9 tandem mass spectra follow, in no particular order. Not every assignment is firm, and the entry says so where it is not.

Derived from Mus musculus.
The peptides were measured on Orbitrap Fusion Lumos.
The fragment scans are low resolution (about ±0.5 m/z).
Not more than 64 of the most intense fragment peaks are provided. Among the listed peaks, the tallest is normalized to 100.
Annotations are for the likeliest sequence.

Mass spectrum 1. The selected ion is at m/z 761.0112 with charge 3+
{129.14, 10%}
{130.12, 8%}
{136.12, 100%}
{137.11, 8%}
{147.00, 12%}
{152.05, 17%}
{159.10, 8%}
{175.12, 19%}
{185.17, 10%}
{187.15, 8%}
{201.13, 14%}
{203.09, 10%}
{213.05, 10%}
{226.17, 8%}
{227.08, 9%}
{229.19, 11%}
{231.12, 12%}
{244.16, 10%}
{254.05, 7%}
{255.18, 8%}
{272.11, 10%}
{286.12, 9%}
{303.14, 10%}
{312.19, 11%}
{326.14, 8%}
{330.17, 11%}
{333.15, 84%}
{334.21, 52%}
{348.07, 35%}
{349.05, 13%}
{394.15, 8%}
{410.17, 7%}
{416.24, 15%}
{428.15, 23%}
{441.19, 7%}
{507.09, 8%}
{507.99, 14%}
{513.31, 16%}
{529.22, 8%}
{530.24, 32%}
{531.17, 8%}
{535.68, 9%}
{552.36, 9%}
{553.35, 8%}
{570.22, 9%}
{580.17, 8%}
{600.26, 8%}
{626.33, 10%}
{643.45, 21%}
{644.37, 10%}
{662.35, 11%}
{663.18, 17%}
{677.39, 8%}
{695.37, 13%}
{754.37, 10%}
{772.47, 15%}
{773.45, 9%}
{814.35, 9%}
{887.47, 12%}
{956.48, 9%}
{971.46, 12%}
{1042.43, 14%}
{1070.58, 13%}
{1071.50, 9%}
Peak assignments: 175.12 = y1, 303.14 = y2, 416.24 = y3, 530.24 = y4, 643.45 = y5, 772.47 = y6, 887.47 = y7, 229.19 = b2, 330.17 = b3, 580.17 = b5, 695.37 = b6, 348.07 = b6^2+, 971.46 = b8, 286.12 = y2-NH3, 626.33 = y5-NH3, 956.48 = y8-H3PO4, 1070.58 = y9-H3PO4, 312.19 = b3-H2O, 677.39 = b6-H2O, 201.13 = a2, 552.36 = a5, 531.17 = y4 M+1, 644.37 = y5 M+1, 773.45 = y6 M+1, 1071.50 = y9-H3PO4 M+1
Ranked matches:
1) VETLHDFEAANS(+79.97)DELNLQR (confidence 99%)
Modified residues: phosphorylation on S12; Calculated monoisotopic mass: 2280.0060 Da; Bond coverage: 12 of 18; Species: Mus musculus; Precursor neutral mass: 2280.012 Da

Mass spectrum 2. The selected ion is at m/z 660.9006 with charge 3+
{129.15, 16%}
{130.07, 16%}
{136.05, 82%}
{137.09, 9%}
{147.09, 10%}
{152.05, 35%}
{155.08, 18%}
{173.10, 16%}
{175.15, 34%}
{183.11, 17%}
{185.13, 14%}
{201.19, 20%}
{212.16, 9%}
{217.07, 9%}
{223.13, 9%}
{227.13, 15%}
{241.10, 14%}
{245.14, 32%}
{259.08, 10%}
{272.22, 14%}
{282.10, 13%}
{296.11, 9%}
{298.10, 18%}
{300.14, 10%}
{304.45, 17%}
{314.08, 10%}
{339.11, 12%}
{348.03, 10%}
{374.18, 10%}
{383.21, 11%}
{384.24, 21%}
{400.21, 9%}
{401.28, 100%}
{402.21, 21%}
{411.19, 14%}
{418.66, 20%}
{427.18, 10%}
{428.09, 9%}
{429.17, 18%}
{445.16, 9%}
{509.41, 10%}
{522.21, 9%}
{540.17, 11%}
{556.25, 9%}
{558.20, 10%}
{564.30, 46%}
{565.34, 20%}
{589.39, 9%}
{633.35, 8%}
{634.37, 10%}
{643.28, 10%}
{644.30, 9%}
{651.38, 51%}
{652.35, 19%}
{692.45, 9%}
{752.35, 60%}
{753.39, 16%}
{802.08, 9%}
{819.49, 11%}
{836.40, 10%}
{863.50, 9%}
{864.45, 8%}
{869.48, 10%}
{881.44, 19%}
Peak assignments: 175.15 = y1, 401.28 = y3, 564.30 = y4, 651.38 = y5, 752.35 = y6, 881.44 = y7, 445.16 = b4, 383.21 = y3-H2O, 384.24 = y3-NH3, 633.35 = y5-H2O, 634.37 = y5-NH3, 183.11 = b2-H2O, 298.10 = b3-H2O, 427.18 = b4-H2O, 556.25 = b5-H2O, 173.10 = a2, 201.19 = b2 or y3^2+, 136.05 = Y immonium, 402.21 = y3 M+1, 565.34 = y4 M+1, 652.35 = y5 M+1, 753.39 = y6 M+1
Ranked matches:
1) EADEEDS(+79.97)DEETSYPER (confidence 99%)
Modified residues: phosphorylation on S7; Calculated monoisotopic mass: 1979.6793 Da; Bond coverage: 7 of 15; Species: Mus musculus; Precursor neutral mass: 1979.680 Da

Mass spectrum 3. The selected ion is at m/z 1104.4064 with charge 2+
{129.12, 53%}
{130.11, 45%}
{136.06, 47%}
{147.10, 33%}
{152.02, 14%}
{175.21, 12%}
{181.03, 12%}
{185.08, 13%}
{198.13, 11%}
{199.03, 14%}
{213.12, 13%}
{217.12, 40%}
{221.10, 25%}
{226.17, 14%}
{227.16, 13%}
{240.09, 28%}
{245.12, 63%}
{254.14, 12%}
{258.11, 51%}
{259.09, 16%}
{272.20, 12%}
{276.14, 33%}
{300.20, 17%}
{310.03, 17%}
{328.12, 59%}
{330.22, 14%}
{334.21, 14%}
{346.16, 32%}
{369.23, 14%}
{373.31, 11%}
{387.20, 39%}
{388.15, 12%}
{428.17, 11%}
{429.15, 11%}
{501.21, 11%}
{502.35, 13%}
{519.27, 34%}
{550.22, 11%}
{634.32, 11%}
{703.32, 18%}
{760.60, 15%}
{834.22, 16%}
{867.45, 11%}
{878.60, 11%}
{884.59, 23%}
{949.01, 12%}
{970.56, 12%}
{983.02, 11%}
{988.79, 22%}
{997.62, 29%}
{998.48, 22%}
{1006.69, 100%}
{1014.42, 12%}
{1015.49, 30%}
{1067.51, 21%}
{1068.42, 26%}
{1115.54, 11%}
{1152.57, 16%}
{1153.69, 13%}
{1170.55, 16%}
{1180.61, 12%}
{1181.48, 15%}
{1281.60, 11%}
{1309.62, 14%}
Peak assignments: 147.10 = y1, 276.14 = y2, 519.27 = y4, 634.32 = y5, 245.12 = b2, 346.16 = b3, 550.22 = b5, 129.12 = y1-H2O, 387.20 = y3-H2O, 501.21 = y4-H2O, 703.32 = y6-H3PO4, 328.12 = b3-H2O, 1067.51 = b9-H3PO4, 1180.61 = b10-H3PO4, 1309.62 = b11-H3PO4, 217.12 = a2, 136.06 = Y immonium, 388.15 = y3-H2O M+1
Ranked matches:
1) DETFGEYRS(+79.97)LES(+79.97)DNEEK (confidence 98%)
Modified residues: phosphorylation on S9 and phosphorylation on S12; Calculated monoisotopic mass: 2206.7981 Da; Bond coverage: 7 of 16; Species: Mus musculus; Precursor neutral mass: 2206.798 Da

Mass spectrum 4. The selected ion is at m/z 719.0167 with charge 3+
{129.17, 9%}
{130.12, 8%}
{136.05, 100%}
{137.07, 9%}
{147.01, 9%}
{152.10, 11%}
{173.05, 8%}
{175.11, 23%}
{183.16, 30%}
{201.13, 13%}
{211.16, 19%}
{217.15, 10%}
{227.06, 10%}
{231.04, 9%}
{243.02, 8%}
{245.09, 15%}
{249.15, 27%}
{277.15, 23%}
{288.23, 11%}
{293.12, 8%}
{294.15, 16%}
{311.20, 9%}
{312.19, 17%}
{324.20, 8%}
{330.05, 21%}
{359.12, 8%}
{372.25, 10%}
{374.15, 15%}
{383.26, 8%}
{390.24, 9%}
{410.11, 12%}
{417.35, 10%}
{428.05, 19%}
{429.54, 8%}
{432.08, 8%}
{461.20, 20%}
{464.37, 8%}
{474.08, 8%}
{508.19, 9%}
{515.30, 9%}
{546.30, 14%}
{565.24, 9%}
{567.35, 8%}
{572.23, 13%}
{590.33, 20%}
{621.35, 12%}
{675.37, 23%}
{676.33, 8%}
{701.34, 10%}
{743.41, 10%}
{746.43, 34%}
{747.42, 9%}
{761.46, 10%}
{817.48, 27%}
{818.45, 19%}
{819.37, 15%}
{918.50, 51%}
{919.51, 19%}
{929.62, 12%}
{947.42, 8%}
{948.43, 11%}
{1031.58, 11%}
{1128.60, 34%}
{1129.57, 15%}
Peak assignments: 175.11 = y1, 288.23 = y2, 417.35 = y3, 546.30 = y4, 675.37 = y5, 746.43 = y6, 817.48 = y7, 918.50 = y8, 1031.58 = y9, 1128.60 = y10, 277.15 = b2, 390.24 = b3, 947.42 = y18-H3PO4^2+, 372.25 = b3-H2O, 761.46 = b7-H3PO4, 249.15 = a2, 136.05 = Y immonium, 676.33 = y5 M+1, 747.42 = y6 M+1, 919.51 = y8 M+1, 1129.57 = y10 M+1
Ranked matches:
1) YLLSQSS(+79.97)PAPLTAAEEELR (confidence 55%)
2) YLLS(+79.97)QSSPAPLTAAEEELR (confidence 20%)
3) YLLSQS(+79.97)SPAPLTAAEEELR (confidence 20%)
The doubt is over which residue is modified.
Species: Mus musculus; Precursor neutral mass: 2154.028 Da

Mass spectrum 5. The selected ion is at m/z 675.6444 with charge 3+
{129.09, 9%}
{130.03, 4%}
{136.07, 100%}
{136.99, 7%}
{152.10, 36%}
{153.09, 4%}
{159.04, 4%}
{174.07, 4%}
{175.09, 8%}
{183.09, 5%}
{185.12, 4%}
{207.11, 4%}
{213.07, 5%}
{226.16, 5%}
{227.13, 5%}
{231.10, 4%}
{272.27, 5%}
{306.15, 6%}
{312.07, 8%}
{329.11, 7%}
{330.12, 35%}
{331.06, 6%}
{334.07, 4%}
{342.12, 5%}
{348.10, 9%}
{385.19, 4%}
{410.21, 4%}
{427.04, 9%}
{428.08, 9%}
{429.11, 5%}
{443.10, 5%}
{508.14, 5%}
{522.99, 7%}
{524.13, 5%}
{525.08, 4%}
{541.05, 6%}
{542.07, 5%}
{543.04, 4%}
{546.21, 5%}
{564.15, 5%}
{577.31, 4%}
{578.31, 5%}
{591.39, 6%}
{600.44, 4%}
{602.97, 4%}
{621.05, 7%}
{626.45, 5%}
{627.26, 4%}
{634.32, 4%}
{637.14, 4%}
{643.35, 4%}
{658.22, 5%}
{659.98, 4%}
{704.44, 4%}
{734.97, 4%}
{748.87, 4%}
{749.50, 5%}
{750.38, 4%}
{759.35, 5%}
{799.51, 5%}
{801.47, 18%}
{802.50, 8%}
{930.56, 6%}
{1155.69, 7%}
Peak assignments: 175.09 = y1, 306.15 = y2, 591.39 = y4, 704.44 = y5, 801.47 = y6, 930.56 = y7, 1155.69 = y9, 578.31 = y9^2+, 748.87 = y12^2+, 799.51 = y13^2+, 428.08 = b3, 330.12 = b3-H3PO4, 410.21 = b3-H2O, 136.07 = Y immonium, 159.04 = W immonium, 802.50 = y6 M+1
Ranked matches:
1) S(+79.97)PYTPDEPKEPIWVMR (confidence 65%)
2) SPYT(+79.97)PDEPKEPIWVMR (confidence 30%)
The doubt is over which residue is modified.
Species: Mus musculus; Precursor neutral mass: 2023.911 Da

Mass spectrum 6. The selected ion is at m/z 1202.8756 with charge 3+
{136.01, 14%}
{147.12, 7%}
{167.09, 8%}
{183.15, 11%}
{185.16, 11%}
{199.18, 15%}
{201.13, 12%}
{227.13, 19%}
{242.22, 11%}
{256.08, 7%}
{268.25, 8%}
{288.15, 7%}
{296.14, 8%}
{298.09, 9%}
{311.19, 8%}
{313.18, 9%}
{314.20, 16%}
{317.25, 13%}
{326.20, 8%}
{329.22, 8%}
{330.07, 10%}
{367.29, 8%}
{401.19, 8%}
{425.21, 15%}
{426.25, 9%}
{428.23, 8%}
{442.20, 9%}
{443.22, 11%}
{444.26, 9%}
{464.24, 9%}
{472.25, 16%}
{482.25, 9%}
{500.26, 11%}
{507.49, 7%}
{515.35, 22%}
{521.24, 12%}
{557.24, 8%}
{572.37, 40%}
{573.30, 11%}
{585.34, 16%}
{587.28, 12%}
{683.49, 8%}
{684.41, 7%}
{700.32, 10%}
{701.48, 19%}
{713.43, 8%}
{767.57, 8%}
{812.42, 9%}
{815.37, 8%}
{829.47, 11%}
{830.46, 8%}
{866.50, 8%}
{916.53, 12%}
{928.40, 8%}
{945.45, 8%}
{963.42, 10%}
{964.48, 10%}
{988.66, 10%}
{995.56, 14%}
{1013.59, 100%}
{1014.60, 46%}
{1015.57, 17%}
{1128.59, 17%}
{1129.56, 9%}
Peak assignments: -
Ranked matches: no peptide assigned
Precursor neutral mass: 3605.605 Da

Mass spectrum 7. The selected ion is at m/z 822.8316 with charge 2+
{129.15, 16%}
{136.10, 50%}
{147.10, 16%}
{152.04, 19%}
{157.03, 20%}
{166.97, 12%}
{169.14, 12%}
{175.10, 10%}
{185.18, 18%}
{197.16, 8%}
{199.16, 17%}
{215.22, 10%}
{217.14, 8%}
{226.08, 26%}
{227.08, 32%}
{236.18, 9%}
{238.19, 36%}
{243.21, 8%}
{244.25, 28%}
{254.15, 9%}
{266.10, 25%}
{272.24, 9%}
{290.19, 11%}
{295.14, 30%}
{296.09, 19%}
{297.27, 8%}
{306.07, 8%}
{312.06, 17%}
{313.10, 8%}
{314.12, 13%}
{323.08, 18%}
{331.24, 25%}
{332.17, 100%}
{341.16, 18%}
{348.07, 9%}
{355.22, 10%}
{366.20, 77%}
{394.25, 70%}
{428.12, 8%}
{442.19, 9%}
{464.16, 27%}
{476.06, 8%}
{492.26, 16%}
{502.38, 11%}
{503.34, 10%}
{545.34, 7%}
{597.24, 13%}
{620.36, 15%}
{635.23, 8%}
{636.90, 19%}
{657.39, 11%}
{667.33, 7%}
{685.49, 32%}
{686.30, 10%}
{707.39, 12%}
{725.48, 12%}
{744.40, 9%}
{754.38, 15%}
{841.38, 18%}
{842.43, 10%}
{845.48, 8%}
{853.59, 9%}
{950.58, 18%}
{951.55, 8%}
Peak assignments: 147.10 = y1, 244.25 = y2, 331.24 = y3, 685.49 = y6, 597.24 = b6, 129.15 = y1-H2O, 667.33 = y6-H2O, 754.38 = y7-H3PO4, 853.59 = y8-H3PO4, 950.58 = y9-H3PO4, 476.06 = y9-H3PO4^2+, 238.19 = b3-H3PO4, 492.26 = b5-H2O, 686.30 = y6 M+1
Ranked matches:
1) GT(+79.97)PSSSPVS(+79.97)PQESPK (confidence 60%)
2) GTPSSS(+79.97)PVS(+79.97)PQESPK (confidence 15%)
3) GTPS(+79.97)SSPVS(+79.97)PQESPK (confidence 15%)
4) GTPSS(+79.97)SPVS(+79.97)PQESPK (confidence 10%)
The doubt is over which residue is modified.
Species: Mus musculus; Precursor neutral mass: 1643.649 Da

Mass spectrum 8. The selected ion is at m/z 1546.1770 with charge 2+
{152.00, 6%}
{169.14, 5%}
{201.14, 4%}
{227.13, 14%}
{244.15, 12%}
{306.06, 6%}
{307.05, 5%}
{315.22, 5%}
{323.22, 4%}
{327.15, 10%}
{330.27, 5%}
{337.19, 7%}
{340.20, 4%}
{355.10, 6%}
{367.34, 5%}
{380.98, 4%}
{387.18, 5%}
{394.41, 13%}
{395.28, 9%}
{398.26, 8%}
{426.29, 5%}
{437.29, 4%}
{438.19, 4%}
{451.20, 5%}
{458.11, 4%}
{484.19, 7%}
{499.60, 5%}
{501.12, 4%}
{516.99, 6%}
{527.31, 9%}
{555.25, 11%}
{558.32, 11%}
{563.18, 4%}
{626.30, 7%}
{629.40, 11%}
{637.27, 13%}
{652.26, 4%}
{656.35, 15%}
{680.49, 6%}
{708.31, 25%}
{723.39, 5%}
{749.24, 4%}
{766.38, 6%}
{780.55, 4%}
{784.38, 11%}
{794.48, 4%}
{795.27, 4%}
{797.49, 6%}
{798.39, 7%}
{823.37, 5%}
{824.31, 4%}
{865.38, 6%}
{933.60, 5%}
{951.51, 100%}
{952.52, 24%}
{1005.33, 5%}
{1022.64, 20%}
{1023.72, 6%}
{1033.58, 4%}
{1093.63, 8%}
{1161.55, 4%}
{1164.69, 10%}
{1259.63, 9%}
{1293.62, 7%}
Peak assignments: 244.15 = y2, 315.22 = y3, 558.32 = y6, 629.40 = y7, 797.49 = y9, 951.51 = y11, 1022.64 = y12, 1093.63 = y13, 1164.69 = y14, 1293.62 = y15, 227.13 = y2-NH3, 426.29 = y4-H2O, 484.19 = y5-NH3, 933.60 = y11-H2O, 327.15 = b4-H3PO4, 398.26 = b5-H3PO4, 527.31 = b6-H3PO4, 656.35 = b7-H3PO4, 784.38 = b8-H3PO4, 865.38 = b8-NH3, 1259.63 = b12-NH3, 952.52 = y11 M+1, 1023.72 = y12 M+1
Ranked matches:
1) S(+79.97)EGAAEEQPEPAPAPEQEAAAPGPAAGGEAPK (confidence 99%)
Modified residues: phosphorylation on S1; Calculated monoisotopic mass: 3090.3455 Da; Bond coverage: 10 of 31; Species: Mus musculus; Precursor neutral mass: 3090.339 Da

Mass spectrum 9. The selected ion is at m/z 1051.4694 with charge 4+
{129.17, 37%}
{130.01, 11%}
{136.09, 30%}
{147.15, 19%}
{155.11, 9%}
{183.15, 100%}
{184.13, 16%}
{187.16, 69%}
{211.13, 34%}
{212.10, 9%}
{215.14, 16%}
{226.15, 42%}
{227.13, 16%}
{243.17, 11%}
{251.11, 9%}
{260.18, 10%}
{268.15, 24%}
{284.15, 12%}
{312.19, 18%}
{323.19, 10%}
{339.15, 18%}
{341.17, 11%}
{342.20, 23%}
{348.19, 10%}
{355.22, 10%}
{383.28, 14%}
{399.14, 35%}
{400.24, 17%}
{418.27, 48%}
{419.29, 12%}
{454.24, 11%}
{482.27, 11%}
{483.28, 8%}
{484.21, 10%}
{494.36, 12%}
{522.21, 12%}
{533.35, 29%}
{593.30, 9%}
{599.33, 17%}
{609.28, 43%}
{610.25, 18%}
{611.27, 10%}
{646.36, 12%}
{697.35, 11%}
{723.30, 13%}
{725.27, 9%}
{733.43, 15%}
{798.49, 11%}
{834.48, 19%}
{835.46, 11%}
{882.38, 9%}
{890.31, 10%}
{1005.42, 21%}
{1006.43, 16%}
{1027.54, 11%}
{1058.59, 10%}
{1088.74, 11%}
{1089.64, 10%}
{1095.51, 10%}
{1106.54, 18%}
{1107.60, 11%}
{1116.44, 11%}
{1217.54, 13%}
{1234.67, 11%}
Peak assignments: -
Ranked matches: none found
Precursor neutral mass: 4201.848 Da